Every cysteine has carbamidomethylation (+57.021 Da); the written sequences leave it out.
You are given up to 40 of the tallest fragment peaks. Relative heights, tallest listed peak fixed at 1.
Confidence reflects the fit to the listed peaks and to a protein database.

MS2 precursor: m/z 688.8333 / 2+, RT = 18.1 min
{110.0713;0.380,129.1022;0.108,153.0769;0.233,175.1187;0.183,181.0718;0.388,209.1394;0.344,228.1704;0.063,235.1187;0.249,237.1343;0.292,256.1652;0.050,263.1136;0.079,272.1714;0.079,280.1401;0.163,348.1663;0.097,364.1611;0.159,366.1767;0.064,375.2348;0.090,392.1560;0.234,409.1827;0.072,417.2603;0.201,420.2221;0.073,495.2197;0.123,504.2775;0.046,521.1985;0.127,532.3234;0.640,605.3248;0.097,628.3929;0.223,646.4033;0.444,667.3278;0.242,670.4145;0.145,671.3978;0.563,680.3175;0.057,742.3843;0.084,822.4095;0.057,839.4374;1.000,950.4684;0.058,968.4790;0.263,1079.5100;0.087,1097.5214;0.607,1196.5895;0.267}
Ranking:
1. (+43.01)-HVEEPHTETVR | 0.99
Mods: carbamylation on the N-terminus
Chemical formula: C57H89N19O21
Error: +2.9 ppm
Taxon: Homo sapiens
Measured neutral mass: 1375.652 Da
Order not shown by the fragments: T9-V10
Interpreted peaks:
y1 +R	175.1187
y3 +TV	375.2348
y4 +E	504.2775
y5 +T	605.3248
y6 +H	742.3843
y7 +P	839.4374
y7 2+	420.2221
y8 +E	968.4790
y9 +E	1097.5214
y10 +V	1196.5895
b1 +(+43.01)-H	181.0718
b2 +V	280.1401
b3 +E	409.1827
y7-NH3	822.4095
y8-H2O	950.4684
y9-H2O	1079.5100
a1	153.0769
prec-NH3 2+	680.3175
int PH	235.1187
int EPH	364.1611
H immonium	110.0713

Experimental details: The sample was sourced from Homo sapiens. Sample details: clinical group: histologically normal; time: adult; material: lung; extract: basic reversed-phase peptide fractionation; method: basic reversed-phase fractionation, LTQ Orbitrap Velos; fraction: 14. Spectra were acquired by HCD fragmentation.